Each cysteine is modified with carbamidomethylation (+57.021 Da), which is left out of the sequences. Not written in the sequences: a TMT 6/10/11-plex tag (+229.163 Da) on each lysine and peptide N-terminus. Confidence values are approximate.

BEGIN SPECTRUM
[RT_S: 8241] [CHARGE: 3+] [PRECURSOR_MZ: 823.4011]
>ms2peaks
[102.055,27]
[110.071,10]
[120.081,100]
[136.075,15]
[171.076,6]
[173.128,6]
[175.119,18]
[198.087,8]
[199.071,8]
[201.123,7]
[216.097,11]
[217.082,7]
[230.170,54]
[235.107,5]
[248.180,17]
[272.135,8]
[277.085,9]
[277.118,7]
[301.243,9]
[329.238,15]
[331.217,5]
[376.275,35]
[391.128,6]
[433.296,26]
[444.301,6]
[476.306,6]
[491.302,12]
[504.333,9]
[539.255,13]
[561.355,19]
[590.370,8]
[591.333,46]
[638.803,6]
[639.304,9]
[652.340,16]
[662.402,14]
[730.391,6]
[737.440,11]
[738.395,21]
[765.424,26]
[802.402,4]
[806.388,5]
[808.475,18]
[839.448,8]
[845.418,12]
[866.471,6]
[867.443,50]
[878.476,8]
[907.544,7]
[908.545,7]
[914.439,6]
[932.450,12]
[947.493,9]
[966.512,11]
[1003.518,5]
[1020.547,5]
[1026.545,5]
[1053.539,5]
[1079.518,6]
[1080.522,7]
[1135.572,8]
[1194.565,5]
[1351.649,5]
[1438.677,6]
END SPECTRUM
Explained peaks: 175.119 = y1 +R, 539.255 = y4 +SYN, 652.340 = y5 +L, 765.424 = y6 +L, 866.471 = y7 +T, 329.238 = b1 +V, 476.306 = b2 +F, 591.333 = b3 +D, 738.395 = b4 +F, 867.443 = b5 +E, 966.512 = b6 +V, 1053.539 = b7 +S, 272.135 = y2-17, 1020.547 = y9-64, 1135.572 = y10-64, 1351.649 = y12-64, 1438.677 = y13-64, 301.243 = a1, 839.448 = a5, 173.128 = int LS-28, 199.071 = int SE-18, 201.123 = int LS, 217.082 = int SE, 277.118 = int FE, 102.055 = immonium E, 120.081 = immonium F, 136.075 = immonium Y, 230.170 = cleaved tag
Top hit: VFDFEVSSEDM[+15.9949]ATLLSYNR, high
PTMs: oxidation on M11; Monoisotopic mass: 2467.1780 Da; Intensity explained: 59%; Backbone bonds with an ion: 12 of 18; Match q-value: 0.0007; Order not fixed by the main ion series: S8-A12, S16-N18

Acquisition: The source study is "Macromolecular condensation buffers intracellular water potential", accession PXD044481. This one is from Mus musculus. Sample conditions: material: primary lung fibroblasts; tmt channels: control, hypoosmotic, hyperosmotic, low temperature, high temperature (duplicates) mixed in one run. Digestion: trypsin. Fragmentation: HCD; instrument: Q Exactive.